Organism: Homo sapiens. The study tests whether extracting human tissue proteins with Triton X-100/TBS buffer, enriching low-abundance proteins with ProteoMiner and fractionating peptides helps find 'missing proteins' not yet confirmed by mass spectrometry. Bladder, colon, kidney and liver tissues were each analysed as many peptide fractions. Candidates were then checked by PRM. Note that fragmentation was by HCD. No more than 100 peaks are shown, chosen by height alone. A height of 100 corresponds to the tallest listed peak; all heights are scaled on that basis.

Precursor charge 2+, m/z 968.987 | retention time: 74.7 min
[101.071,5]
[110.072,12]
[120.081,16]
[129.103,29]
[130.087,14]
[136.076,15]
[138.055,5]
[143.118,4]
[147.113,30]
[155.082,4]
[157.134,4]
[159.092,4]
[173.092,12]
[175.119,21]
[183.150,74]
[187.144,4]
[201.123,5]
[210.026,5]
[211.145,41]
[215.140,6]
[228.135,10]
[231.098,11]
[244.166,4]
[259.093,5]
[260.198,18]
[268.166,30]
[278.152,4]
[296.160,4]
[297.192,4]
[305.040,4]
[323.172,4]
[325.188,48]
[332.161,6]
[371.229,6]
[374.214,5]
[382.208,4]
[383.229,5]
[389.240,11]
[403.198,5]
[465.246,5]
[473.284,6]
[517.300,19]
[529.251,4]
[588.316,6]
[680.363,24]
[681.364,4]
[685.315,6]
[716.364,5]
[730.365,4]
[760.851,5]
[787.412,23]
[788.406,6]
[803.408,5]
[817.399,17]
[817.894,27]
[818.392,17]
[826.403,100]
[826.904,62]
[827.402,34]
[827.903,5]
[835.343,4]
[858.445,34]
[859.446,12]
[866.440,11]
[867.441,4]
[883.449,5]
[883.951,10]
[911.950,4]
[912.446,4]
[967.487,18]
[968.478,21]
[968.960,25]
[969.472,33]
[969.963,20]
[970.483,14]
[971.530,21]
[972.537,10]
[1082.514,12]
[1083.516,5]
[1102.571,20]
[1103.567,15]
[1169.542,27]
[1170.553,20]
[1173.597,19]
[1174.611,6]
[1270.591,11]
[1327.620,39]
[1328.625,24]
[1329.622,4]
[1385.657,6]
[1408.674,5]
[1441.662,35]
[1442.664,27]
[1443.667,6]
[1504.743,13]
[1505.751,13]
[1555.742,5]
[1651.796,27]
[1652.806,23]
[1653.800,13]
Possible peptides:
#1 ATIPLNGTSDTWYQELK (99%)
Formula: C87H133N21O29 | Calculated monoisotopic mass: 1935.9578 Da | Matched intensity: 64% | Bond coverage: 14 of 16 | Protein: Tight junction protein ZO-3 (TJP3, O95049) | Position in protein: 741-757 | Taxon: Homo sapiens | Order not fixed by the main ion series: A1-T2, D10-T11
Identified fragments:
826.403  y14(2+)
183.150  internal IP-CO
826.904  y14(2+) isotope
325.188  internal PLN
211.145  internal IP
1327.620  y11
1441.662  y12
827.402  y14(2+) 2nd isotope
147.113  y1
268.166  b3-H2O
129.103  y1-H2O
817.894  y14-NH3(2+)
1651.796  y14
1442.664  y12 isotope
1169.542  y9
1328.625  y11 isotope
680.363  y5
1652.806  y14 isotope
1170.553  y9 isotope
517.300  y4
260.198  y2
818.392  y14-NH3(2+) isotope
817.399  y14-H2O(2+)
136.076  Y immonium
130.087  y1-NH3
1653.800  y14 2nd isotope
1082.514  y8
173.092  b2
1270.591  y10
866.440  y6
389.240  y3
228.135  internal LN
371.229  y3-H2O
1443.667  y12 2nd isotope
215.140  internal TI
1083.516  y8 isotope
101.071  Q immonium
827.903  y14(2+) 3rd isotope
383.229  b4
155.082  b2-H2O
1329.622  y11 2nd isotope
159.092  W immonium
382.208  internal PLNG
187.144  internal TI-CO
867.441  y6 isotope
681.364  y5 isotope